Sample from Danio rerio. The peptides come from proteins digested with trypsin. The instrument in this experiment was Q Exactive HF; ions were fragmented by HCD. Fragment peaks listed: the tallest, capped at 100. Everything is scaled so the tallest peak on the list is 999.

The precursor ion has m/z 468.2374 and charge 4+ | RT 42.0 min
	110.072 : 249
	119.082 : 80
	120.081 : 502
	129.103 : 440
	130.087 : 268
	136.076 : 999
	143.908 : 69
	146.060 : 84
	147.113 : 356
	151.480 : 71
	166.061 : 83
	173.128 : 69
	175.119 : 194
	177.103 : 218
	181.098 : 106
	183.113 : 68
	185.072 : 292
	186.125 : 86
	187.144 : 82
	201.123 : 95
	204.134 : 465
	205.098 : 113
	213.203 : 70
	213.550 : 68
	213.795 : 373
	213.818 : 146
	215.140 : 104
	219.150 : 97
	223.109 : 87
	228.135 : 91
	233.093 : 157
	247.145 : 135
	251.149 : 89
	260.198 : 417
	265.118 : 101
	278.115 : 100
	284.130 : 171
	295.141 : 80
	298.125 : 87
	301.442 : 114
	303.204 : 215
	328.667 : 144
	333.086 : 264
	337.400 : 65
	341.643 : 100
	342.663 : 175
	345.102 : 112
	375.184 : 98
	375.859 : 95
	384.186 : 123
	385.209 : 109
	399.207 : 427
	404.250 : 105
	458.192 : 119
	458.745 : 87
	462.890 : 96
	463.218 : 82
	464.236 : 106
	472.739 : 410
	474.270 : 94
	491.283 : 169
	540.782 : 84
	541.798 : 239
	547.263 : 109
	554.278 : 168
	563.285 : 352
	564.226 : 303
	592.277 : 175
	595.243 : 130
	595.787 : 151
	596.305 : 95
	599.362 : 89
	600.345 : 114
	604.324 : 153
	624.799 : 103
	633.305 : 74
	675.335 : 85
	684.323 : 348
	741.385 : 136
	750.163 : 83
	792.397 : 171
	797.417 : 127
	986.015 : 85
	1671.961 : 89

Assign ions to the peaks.
* 136.076 = imm Y
* 120.081 = imm F
* 204.134 = y2
* 129.103 = y1-H2O
* 399.207 = b6^2+
* 472.739 = b7^2+
* 147.113 = y1
* 684.323 = b5
* 130.087 = y1-NH3
* 110.072 = imm H
* 303.204 = y3
* 342.663 = b5^2+
* 491.283 = y5
* 554.278 = b8^2+
* 595.787 = b9-H2O^2+
* 797.417 = b6
* 547.263 = b4
* 464.236 = b7-NH3^2+
* 404.250 = y4
* 624.799 = b10-NH3^2+
* 186.125 = y2-H2O
* 633.305 = b10^2+

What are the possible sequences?
#1 QRFDHIFYTGNSTVGK, probability 99%

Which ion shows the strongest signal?
That peak, m/z 136.076, is imm Y: the immonium ion of tyrosine.

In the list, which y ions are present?
y1, y2, y3, y4 and y5.